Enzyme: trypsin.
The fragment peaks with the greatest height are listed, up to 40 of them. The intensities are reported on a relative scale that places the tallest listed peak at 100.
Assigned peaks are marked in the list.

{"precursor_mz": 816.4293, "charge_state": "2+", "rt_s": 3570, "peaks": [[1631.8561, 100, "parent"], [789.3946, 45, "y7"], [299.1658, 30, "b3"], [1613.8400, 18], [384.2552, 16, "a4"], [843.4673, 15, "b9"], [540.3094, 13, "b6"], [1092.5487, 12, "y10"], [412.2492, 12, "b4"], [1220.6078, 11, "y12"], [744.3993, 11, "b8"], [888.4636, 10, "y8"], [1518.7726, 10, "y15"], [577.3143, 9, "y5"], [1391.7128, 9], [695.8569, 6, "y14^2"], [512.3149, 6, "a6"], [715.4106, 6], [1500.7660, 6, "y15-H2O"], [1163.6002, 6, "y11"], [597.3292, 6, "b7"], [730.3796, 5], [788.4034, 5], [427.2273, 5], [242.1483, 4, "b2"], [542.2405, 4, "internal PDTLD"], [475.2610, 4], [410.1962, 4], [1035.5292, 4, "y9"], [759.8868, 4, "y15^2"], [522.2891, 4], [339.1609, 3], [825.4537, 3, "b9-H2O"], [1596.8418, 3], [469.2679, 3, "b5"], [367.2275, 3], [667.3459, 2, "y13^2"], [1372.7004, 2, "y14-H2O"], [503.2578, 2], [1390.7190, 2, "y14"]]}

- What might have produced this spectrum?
  #1 IQGIGAGFVPDTLDTK (prob. 0.99)